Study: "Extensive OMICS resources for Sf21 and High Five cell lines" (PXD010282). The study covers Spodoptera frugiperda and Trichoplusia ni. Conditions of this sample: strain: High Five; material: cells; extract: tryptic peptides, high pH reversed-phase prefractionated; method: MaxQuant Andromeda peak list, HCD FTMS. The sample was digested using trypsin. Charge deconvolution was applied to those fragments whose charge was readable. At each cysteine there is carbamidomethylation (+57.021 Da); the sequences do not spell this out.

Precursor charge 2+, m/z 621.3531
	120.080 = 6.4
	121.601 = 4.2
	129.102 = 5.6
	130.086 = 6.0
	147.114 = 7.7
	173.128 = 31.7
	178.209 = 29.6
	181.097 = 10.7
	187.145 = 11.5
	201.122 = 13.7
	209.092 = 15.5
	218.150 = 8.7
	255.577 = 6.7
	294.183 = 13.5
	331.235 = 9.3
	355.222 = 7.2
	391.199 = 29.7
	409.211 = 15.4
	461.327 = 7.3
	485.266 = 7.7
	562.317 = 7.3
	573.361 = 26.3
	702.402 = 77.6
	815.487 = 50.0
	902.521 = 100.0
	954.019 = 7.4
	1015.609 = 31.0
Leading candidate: EPLSLEELLAK
Estimated confidence: near certain, 99%
Modified residues: none
Formula: C56H96N12O19
Calculated monoisotopic mass: 1240.6915 Da
Mass error: +0.1 ppm
Intensity explained: 67%
Cleavages seen: 8 of 10
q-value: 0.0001
What each peak is:
m/z 147.114: y1
m/z 218.150: y2
m/z 331.235: y3
m/z 573.361: y5
m/z 702.402: y6
m/z 815.487: y7
m/z 902.521: y8
m/z 1015.609: y9
m/z 129.102: y1-H2O
m/z 130.086: y1-NH3
m/z 201.122: y2-NH3
m/z 209.092: b2-H2O
m/z 409.211: b4-H2O